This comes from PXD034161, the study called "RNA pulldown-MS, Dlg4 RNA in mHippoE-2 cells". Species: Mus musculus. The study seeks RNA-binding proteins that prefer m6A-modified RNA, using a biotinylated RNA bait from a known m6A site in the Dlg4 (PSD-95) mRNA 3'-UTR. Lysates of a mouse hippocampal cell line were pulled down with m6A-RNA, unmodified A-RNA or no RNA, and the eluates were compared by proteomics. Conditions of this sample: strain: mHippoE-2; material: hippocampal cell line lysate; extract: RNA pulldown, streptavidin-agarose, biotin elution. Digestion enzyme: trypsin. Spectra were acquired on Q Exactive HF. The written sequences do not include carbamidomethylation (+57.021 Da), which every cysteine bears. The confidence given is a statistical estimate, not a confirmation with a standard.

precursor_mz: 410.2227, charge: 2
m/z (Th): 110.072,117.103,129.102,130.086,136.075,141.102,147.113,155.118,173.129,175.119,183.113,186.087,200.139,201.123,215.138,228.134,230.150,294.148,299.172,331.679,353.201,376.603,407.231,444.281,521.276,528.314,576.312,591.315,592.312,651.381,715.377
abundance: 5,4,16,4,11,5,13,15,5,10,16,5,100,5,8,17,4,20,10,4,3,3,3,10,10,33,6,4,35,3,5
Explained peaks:
- 147.113: y1 +K
- 294.148: y2 +M[Oxidation]
- 407.231: y3 +I
- 521.276: y4 +N
- 592.312: y5 +A
- 353.201: y6++ +I
- 228.134: b2 +NI
- 299.172: b3 +A
- 129.102: y1-H2O
- 130.086: y1-NH3
- 230.150: y2-CH4SO
- 528.314: y5-CH4SO
- 200.139: a2
- 186.087: internal AN
Rank 1: NIANIM[Oxidation]K (99%)
Formula: C34H62N10O11S | Theoretical neutral mass: 818.4320 Da | Intensity explained: 70% | Backbone bonds with an ion: 6 of 6 | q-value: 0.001 | Protein's organism: Mus musculus | Precursor neutral mass: 818.431 Da | Residues the ladder does not order: none